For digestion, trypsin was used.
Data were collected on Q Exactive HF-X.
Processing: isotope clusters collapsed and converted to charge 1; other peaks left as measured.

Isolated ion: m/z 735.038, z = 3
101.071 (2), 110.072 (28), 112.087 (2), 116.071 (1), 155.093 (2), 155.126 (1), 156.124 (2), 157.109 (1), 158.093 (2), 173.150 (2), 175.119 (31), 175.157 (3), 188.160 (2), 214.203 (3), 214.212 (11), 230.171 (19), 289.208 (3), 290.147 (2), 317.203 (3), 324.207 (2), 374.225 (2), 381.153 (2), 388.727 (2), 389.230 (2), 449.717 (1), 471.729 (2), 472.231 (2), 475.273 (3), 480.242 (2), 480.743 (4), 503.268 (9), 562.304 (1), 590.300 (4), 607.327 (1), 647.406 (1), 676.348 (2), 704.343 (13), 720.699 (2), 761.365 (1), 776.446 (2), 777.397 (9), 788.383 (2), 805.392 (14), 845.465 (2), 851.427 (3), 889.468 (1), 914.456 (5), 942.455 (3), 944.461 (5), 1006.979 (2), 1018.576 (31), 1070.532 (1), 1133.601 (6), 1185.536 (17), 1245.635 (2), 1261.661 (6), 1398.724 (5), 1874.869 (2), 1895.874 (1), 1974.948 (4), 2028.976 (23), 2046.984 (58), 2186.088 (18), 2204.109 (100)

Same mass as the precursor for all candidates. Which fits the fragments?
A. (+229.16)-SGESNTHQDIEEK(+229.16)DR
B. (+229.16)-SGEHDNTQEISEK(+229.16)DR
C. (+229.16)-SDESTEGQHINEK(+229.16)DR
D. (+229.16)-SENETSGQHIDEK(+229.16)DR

A. The b and y ion matches total 20 for A, 10 for B, 8 for C and 8 for D.

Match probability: 0.99
Peak identities: immonium Q 101.071 | immonium H 110.072 | immonium R-NH3 112.087 | y1-H2O 157.109 | y1-NH3 158.093 | y1 175.119 | cleaved tag 230.171 | a1 289.208 | y2 290.147 | b1 317.203 | y3²⁺ 324.207 | b2 374.225 | internal-HQD 381.153 | y4²⁺ 388.727 | y4²⁺ isotope 389.230 | b7²⁺ 471.729 | a3 475.273 | b3 503.268 | a4 562.304 | b4 590.300 | y3 647.406 | a5 676.348 | b5 704.343 | y4 776.446 | a6 777.397 | b6 805.392 | a7 914.456 | b7 942.455 | y6 1018.576 | y7 1133.601 | b9 1185.536 | y8 1261.661 | y9 1398.724 | b14 2028.976